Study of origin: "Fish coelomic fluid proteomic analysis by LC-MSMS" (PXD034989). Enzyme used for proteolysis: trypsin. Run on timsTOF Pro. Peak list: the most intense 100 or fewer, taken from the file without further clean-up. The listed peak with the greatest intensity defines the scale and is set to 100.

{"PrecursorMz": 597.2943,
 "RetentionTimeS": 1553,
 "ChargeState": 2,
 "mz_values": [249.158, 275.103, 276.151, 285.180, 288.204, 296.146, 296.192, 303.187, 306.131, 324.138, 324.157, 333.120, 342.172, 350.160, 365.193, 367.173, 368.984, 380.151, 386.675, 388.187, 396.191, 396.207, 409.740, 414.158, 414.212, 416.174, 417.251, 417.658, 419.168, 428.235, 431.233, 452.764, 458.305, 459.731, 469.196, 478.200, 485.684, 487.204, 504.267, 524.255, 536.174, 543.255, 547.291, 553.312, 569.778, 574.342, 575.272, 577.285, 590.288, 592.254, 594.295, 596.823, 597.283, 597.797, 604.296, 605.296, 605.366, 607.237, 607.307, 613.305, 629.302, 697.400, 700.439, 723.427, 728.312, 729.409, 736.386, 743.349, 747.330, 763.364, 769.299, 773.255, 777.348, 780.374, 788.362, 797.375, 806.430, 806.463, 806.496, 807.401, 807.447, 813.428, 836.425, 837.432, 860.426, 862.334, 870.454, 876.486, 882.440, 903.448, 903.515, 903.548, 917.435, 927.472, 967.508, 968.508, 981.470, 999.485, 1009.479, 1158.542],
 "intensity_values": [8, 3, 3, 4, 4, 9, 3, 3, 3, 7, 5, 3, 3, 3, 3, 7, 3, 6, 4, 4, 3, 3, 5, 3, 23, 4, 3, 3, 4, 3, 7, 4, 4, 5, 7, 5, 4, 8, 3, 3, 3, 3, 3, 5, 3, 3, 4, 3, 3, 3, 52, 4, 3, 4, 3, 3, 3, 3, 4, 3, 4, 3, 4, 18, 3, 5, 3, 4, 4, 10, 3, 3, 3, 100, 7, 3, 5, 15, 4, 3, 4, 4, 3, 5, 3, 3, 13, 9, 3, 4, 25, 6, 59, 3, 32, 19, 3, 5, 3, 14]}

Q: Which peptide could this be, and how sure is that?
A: YLHWYQQR - 0.90

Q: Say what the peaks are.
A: y3 431.233, y4 594.295, y5 780.374, y6 917.435, b3 414.212, a2 249.158, int HWY 487.204

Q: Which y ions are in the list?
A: y3, y4, y5 and y6.